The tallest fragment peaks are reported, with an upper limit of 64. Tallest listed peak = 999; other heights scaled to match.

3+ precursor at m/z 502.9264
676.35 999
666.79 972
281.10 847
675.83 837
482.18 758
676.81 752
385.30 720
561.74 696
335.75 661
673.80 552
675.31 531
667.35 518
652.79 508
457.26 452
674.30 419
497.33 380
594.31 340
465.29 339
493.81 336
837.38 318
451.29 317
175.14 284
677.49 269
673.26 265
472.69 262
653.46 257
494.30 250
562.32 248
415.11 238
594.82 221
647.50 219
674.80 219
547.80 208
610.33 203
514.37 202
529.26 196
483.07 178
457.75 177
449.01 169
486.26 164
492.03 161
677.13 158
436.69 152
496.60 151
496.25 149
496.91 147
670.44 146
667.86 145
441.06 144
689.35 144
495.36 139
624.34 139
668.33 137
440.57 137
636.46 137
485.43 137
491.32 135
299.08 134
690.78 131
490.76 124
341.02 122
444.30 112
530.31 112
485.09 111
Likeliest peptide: (+304.21)-C(+57.02)EQDREPLR
Certainty: high, 99%
Share of listed intensity explained: 27%; Bonds covered: 7 of 8; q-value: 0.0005; Species: Homo sapiens; Measured neutral mass: 1505.757 Da; Order taken from the database: Q3-D4
Interpreted peaks:
| m/z | ion |
|---|---|
| 175.14 | y1 |
| 335.75 | y5++ |
| 385.30 | y3 |
| 457.26 | y7++ |
| 465.29 | b1 |
| 514.37 | y4 |
| 561.74 | b6++ |
| 594.31 | b2 |
| 610.33 | b7++ |
| 666.79 | b8++ |
| 670.44 | y5 |
| 837.38 | b4 |

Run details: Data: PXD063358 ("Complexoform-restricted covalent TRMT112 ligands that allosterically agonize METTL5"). Source organism: Homo sapiens. Experimental condition: strain: Ramos; material: cells; extract: streptavidin enrichment of probe-labelled proteins (protein-directed ABPP); method: TMT multiplex, MS3, Orbitrap; multiplexed conditions: DMSO or competitors FWG-1A, FWG-1B, FWG-2A, FWG-2B (50 µM, 3 h) followed by alkyne probes FWG-3A, FWG-3B, FWG-4A, FWG-4B (10 µM, 1 h); fraction: 03. Peptides were produced with trypsin as the protease. Fragment ions were generated by CID. Low-resolution MS/MS; allow 0.5 m/z on fragment masses.